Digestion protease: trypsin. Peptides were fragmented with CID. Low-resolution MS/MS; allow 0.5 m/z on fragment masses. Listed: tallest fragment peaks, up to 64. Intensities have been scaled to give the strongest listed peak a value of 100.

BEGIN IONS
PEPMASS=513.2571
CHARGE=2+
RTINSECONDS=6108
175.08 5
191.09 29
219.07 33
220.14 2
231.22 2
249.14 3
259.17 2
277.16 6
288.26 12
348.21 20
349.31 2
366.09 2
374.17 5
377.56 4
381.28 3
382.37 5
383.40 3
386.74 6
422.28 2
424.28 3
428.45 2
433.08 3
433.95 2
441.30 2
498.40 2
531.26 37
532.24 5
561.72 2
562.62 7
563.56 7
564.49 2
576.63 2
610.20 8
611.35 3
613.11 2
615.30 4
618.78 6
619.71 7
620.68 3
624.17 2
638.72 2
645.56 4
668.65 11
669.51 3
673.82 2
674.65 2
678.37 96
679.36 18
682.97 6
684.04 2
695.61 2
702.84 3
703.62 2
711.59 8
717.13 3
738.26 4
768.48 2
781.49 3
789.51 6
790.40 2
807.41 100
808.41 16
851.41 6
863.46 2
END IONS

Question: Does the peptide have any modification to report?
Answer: No modification to report.

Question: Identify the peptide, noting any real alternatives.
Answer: AFEFDQLR
Estimated probability: 0.99
Alternative assignments: none in contention

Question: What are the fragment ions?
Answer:
y(1)+: 175.08
a(2)+: 191.09
b(2)+: 219.07
y(2)+: 288.26
b(3)+: 348.21
y(4)+: 531.26
y(4)+ M+1: 532.24
b(5)+: 610.20
b(5)+ M+1: 611.35
y(5)+: 678.37
y(5)+ M+1: 679.36
b(6)+: 738.26
y(6)+: 807.41
y(6)+ M+1: 808.41
b(7)+: 851.41